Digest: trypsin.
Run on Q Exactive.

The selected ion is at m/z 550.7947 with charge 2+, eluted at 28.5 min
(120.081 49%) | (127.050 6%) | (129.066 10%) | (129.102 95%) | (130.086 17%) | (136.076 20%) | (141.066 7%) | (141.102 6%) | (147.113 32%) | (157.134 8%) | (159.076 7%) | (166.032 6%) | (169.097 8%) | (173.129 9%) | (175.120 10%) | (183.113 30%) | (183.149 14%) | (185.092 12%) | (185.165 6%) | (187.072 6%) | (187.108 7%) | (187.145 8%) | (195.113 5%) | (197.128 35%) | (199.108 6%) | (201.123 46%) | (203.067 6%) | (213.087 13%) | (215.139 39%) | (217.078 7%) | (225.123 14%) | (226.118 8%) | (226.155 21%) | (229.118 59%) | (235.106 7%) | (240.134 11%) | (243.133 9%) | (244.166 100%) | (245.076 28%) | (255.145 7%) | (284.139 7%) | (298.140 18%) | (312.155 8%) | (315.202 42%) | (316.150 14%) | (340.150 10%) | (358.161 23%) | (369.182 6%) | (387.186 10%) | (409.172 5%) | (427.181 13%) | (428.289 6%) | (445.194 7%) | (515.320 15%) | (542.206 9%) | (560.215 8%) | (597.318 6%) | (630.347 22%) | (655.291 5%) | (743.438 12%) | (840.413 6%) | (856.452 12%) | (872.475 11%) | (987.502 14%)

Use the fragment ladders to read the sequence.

The precursor's neutral mass is 1099.575 Da, given m/z 550.7947 and charge 2+.

y ladder, read from the C-terminal end, beginning with water plus a proton (19.018):
y1 147.113: +128.095 = K
y2 244.166: +97.053 = P
y3 315.202: +71.036 = A
y4 428.289: +113.087 = L/I
y5 515.320: +87.031 = S
y6 630.347: +115.027 = D
y7 743.438: +113.091 = L/I
y8 872.475: +129.037 = E
y9 987.502: +115.027 = D
From the final y ion to the whole peptide (MH+): 113.08 = L/I

From a start of one proton (1.007), the b ions read from the N-terminal end:
b2 229.118: +228.111 = perhaps D + L/I, or E + V, or M + P (order unknown)
b3 358.161: +129.043 = E

The peptide IDEIDSIAPK is the match, with a theoretical mass of 1099.576 Da. The steps do not tell L from I, so the letters chosen there are not shown by the ladders.

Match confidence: 0.99
Explained peaks:
244.17: y2
129.10: y1-18
229.12: b2
201.12: a2
315.20: y3
147.11: y1
358.16: b3
630.35: y6
226.16: y2-18
298.14: internal-IDS-18
130.09: y1-17
515.32: y5
316.15: internal-IDS
987.50: y9
743.44: y7
872.48: y8
340.15: b3-18
387.19: internal-DSIA
445.19: internal-EIDS
428.29: y4
655.29: b6-18